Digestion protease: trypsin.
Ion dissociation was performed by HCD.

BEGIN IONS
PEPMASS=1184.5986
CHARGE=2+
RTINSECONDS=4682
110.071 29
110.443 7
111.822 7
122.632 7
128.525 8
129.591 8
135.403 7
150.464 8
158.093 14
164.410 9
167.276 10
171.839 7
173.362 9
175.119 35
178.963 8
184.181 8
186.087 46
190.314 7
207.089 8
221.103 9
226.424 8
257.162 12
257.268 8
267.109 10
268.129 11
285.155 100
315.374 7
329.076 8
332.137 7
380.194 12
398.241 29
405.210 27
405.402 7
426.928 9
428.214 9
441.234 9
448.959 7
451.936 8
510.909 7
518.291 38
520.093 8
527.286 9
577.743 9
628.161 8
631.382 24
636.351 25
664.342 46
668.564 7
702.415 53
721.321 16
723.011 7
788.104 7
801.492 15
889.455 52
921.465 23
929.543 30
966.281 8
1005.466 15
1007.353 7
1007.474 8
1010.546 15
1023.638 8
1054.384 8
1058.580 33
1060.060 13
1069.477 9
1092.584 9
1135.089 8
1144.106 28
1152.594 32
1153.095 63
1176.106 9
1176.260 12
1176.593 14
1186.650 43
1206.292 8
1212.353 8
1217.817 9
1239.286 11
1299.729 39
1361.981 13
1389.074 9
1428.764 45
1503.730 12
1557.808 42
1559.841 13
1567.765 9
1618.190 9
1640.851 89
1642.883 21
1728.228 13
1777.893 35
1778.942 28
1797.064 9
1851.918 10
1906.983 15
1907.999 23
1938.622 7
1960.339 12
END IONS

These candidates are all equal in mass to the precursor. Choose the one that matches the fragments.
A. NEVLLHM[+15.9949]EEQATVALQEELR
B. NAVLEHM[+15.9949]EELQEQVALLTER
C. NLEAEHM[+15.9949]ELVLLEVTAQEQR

B. b and y ions matched in the spectrum: 2 for A, 19 for B and 3 for C.

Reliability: high, 99%
Fragment matches: y1+ at 175.119, y3+ at 405.210, y4+ at 518.291, y5+ at 631.382, y6+ at 702.415, y7+ at 801.492, y8+ at 929.543, y9+ at 1058.580, y10+ at 1186.650, y11+ at 1299.729, y12+ at 1428.764, y13+ at 1557.808, y15++ at 921.465, b2+ at 186.087, b3+ at 285.155, b4+ at 398.241, b5+ at 527.286, b6+ at 664.342, b9+ at 1069.477, y14-CH4SO+ at 1640.851, y15-CH4SO++ at 889.455, b3-NH3+ at 268.129, b9-CH4SO+ at 1005.466, a2+ at 158.093, a3+ at 257.162, a6+ at 636.351, parent-CH4SO++ at 1152.594, internal EH at 267.109, internal LEH at 380.194, internal EQVA at 428.214, H immonium at 110.071, parent-CH4SO++ iso1 at 1153.095